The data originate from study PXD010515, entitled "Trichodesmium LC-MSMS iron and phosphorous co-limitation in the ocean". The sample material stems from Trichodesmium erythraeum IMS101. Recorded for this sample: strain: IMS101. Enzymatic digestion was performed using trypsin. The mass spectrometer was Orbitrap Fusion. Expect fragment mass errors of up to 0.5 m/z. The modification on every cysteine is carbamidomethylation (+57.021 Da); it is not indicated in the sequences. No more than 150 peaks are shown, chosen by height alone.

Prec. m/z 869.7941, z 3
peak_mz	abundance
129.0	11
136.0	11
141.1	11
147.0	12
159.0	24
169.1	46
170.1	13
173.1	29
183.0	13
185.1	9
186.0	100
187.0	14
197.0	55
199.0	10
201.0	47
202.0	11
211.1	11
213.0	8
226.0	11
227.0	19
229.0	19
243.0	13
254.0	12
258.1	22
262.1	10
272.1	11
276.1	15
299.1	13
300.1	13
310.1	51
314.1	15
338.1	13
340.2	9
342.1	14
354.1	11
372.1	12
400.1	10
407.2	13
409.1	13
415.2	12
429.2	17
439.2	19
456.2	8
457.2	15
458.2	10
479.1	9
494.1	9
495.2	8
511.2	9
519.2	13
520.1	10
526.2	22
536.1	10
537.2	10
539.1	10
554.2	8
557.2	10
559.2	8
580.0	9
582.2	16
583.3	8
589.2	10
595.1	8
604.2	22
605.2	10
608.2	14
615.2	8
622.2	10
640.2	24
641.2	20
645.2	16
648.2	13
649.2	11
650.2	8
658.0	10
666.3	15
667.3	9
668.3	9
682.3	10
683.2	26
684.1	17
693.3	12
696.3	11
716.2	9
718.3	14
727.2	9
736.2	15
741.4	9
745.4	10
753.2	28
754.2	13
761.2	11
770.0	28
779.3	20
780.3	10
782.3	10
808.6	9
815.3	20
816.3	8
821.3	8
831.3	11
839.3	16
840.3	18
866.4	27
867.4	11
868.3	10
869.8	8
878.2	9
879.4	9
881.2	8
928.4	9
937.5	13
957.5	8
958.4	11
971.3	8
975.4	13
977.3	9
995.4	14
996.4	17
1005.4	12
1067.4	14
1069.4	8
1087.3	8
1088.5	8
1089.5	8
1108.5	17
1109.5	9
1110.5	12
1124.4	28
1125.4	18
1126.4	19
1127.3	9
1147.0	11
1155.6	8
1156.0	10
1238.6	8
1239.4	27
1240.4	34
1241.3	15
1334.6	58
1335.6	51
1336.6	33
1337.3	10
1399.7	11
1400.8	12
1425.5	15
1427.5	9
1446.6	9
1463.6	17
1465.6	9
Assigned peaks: y1-H2O 129.0, immonium Y 136.0, y1 147.0, b2-NH3 169.1, b2 186.0, y2-H2O 258.1, y2 276.1, b3 299.1, y3 439.2, y4 526.2, y5-H2O 622.2, y5 640.2, y6 753.2, y6 13C 754.2, y7 866.4, y7 13C 867.4, y8 995.4, y9 1108.5, y9 13C 1109.5, y11 1334.6, y11 13C 1335.6, y12 1463.6
Best candidate: ANLPVIFFNKEPELELLNSYEK
Posterior probability: 99%
Matched intensity: 24% | Bond coverage: 13 of 21 | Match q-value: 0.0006 | Taxon: Trichodesmium erythraeum | Measured neutral mass: 2606.360 Da | Order not shown by the fragments: A1-N2, P4-K10, P12-E13